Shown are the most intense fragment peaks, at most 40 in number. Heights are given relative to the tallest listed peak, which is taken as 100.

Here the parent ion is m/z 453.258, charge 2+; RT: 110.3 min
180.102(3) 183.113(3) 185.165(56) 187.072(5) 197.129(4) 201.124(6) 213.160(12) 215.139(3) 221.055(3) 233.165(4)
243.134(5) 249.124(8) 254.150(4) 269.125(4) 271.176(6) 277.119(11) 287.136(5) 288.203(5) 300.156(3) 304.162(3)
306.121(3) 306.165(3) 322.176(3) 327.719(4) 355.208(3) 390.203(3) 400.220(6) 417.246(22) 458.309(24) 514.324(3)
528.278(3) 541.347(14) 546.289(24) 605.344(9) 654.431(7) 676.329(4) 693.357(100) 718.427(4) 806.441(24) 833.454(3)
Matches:
* VLFELER, confident
Modified residues: none
Monoisotopic mass: 904.5018 Da
Share of listed intensity explained: 69%
Bonds covered: 5 of 6
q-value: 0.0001
Residues the ladder does not order: E6-R7
Peak identities: 304.162 = y2, 417.246 = y3, 546.289 = y4, 693.357 = y5, 806.441 = y6, 213.160 = b2, 287.136 = y2-NH3, 400.220 = y3-NH3, 528.278 = y4-H2O, 676.329 = y5-NH3, 185.165 = a2, 215.139 = internal EL-CO, 243.134 = internal EL, 249.124 = internal FE-CO, 277.119 = internal FE, 390.203 = internal LFE

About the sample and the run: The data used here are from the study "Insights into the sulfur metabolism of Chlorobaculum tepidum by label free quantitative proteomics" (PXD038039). The specimen is from Chlorobaculum tepidum TLS. Digestion: trypsin. Precursor fragmentation: HCD.